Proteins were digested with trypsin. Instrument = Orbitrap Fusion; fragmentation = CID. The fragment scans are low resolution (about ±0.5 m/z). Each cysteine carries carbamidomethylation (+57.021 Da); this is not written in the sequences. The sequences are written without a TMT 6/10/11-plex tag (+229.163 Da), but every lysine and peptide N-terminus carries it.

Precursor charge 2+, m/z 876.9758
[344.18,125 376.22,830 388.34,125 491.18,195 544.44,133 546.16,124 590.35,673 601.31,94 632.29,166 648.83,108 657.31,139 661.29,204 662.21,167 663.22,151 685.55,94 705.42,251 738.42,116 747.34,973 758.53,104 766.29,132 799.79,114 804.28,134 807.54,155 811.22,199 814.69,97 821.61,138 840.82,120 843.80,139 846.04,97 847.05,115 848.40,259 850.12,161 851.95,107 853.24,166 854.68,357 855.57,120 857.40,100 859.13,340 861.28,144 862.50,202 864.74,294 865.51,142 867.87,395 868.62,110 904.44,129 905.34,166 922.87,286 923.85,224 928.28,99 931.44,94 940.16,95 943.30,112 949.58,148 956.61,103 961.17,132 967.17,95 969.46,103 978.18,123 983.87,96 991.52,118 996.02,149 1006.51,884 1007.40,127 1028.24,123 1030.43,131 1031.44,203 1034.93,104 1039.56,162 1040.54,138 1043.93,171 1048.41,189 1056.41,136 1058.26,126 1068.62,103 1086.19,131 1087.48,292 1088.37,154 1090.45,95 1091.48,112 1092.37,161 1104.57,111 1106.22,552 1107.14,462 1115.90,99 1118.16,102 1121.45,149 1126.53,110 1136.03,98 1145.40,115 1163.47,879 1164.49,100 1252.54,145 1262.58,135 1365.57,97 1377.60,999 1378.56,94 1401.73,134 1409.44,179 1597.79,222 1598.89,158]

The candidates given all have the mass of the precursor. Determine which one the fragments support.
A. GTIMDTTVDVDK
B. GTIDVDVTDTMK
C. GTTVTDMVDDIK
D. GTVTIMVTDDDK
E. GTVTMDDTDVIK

Final answer: A, GTIMDTTVDVDK. The counts of b and y ions that match are 19 for A, 8 for B, 7 for C, 7 for D and 7 for E.

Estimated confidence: 0.99
Ion assignments: {"y1": 376.22, "y2": 491.18, "y3": 590.35, "b4": 632.29, "y4": 705.42, "b5": 747.34, "y5": 804.28, "b6": 848.40, "p-H2O^2": 867.87, "y6": 905.34, "b7-H2O": 931.44, "y7": 1006.51, "y7 13C": 1007.40, "b8-H2O": 1030.43, "b8": 1048.41, "y8": 1121.45, "b9": 1163.47, "b9 13C": 1164.49, "y9": 1252.54, "b10": 1262.58, "y10": 1365.57, "b11": 1377.60, "b11 13C": 1378.56}